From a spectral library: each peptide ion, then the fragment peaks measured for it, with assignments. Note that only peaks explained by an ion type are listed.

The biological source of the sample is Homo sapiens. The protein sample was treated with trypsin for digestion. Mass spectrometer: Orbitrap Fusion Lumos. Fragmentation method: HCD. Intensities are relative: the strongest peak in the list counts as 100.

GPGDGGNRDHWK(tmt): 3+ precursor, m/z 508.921
110.0708/30 imm. H,
155.0810/23 b(2),
159.0910/8 imm. W,
212.1017/13 b(3),
230.1695/37 whole tag,
270.1080/7 internal PGD,
327.1297/7 b(4),
350.2109/5 y(3)++,
376.2752/43 y(1),
489.9139/10 y(11)+++,
534.2879/4 y(6)-NH3++,
562.3542/34 y(2),
571.3038/8 y(7)++,
571.8062/9 y(7)++ isotope,
590.8111/4 y(8)-H2O++,
591.3096/15 y(8)-NH3++,
599.8169/76 y(8)++,
600.3188/100 y(8)++ isotope,
648.8210/9 y(9)-NH3++,
657.3326/19 y(9)++,
676.8370/15 y(10)-H2O++,
677.3362/24 y(10)-NH3++,
685.8416/81 y(10)++,
699.4105/17 y(3),
814.4370/8 y(4)
Est. probability: 99%